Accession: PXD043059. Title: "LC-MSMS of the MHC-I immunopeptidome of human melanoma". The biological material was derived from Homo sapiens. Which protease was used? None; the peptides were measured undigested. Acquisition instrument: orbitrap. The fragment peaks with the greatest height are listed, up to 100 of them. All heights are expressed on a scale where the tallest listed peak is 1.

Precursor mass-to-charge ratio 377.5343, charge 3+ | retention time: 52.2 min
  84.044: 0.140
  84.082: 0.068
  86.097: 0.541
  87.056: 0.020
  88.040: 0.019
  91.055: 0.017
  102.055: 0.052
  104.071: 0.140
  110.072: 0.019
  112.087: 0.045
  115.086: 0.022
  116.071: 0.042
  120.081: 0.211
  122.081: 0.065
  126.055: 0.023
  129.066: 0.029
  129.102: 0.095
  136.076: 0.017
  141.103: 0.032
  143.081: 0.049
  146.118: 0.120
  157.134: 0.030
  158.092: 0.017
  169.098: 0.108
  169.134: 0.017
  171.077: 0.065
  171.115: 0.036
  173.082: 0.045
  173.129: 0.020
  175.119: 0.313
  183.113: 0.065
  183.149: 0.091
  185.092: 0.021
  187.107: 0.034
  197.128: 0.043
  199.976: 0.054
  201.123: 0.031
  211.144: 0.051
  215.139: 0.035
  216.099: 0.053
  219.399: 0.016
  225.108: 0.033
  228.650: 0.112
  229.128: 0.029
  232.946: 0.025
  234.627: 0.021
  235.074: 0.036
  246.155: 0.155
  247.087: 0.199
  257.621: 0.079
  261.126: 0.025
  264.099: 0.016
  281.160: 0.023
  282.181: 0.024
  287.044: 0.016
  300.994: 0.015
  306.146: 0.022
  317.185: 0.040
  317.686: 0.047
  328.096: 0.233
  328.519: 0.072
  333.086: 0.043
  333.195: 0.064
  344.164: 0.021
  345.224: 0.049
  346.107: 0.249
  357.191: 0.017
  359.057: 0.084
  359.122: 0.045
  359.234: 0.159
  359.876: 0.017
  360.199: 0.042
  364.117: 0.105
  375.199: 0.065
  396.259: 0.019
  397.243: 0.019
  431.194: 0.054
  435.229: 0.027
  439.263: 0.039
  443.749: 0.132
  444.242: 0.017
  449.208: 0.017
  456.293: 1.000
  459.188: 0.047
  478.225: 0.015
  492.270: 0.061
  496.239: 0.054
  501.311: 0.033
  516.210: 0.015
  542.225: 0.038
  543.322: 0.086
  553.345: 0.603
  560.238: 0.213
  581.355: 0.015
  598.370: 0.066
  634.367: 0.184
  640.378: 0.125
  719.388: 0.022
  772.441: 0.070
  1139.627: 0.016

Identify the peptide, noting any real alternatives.
ESM(ox)LTPPIAR
Confidence: 99%

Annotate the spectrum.
175.119 (y1), 246.155 (y2), 359.234 (y3), 456.293 (y4), 228.650 (y4++), 553.345 (y5), 364.117 (b3), 158.092 (y1-NH3), 229.128 (y2-NH3), 439.263 (y4-NH3), 492.270 (y9-H2O++), 346.107 (b3-H2O), 459.188 (b4-H2O), 560.238 (b5-H2O), 102.055 (a1), 183.149 (PI-CO internal), 197.128 (LT-H2O internal), 211.144 (PI internal), 215.139 (LT internal), 235.074 (SM(ox) internal), 261.126 (M(ox)L internal), 282.181 (PIA internal), 449.208 (SM(ox)LT internal), 84.044 (imm(E-H2O)), 86.097 (imm(L/I)), 112.087 (imm(R-NH3))

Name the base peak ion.
The identity of the m/z 456.293 peak is y4: the last 4 residues (PIAR), charge 1+.